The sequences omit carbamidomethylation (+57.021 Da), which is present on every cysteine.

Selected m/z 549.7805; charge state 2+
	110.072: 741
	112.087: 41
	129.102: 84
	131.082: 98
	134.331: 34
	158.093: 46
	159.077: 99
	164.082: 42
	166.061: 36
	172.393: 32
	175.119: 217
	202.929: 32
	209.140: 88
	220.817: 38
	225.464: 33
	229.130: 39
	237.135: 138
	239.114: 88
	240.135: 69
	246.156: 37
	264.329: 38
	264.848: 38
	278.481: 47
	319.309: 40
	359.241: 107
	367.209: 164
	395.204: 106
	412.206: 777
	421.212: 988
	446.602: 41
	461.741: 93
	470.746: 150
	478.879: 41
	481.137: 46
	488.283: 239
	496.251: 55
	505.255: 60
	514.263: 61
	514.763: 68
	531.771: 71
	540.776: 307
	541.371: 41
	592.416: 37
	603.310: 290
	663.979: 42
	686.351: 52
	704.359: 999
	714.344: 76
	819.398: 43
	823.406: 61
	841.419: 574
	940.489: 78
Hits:
#1 ASVHTDELAR [confident]
Elemental formula: C45H75N15O17; Explained intensity: 88%; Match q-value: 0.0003; Neutral mass: 1097.546 Da; Order taken from the database: none
Explained peaks:
	110.072: 741 imm H
	112.087: 41 imm R-NH3
	129.102: 84 n/a
	131.082: 98 a2
	134.331: 34 n/a
	158.093: 46 y1-NH3
	159.077: 99 b2
	164.082: 42 n/a
	166.061: 36 n/a
	172.393: 32 n/a
	175.119: 217 y1
	202.929: 32 n/a
	209.140: 88 int. VH-CO
	220.817: 38 n/a
	225.464: 33 n/a
	229.130: 39 y2-NH3
	237.135: 138 int. VH
	239.114: 88 int. HT
	240.135: 69 b3-H2O
	246.156: 37 y2
	264.329: 38 n/a
	264.848: 38 n/a
	278.481: 47 n/a
	319.309: 40 n/a
	359.241: 107 y3
	367.209: 164 a4
	395.204: 106 b4
	412.206: 777 y7-H2O++
	421.212: 988 y7++
	446.602: 41 n/a
	461.741: 93 y8-H2O++
	470.746: 150 y8++
	478.879: 41 n/a
	481.137: 46 n/a
	488.283: 239 y4
	496.251: 55 b5
	505.255: 60 y9-H2O++
	514.263: 61 y9++
	514.763: 68 y9++ isotope
	531.771: 71 n/a
	540.776: 307 parent-H2O++
	541.371: 41 n/a
	592.416: 37 n/a
	603.310: 290 y5
	663.979: 42 n/a
	686.351: 52 y6-H2O
	704.359: 999 y6
	714.344: 76 n/a
	819.398: 43 n/a
	823.406: 61 y7-H2O
	841.419: 574 y7
	940.489: 78 y8

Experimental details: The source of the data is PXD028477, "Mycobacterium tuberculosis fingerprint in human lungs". The study's record names Homo sapiens and Mycobacterium tuberculosis H37Rv. Protein digestion was performed with trypsin. The spectra were recorded on Q Exactive HF-X.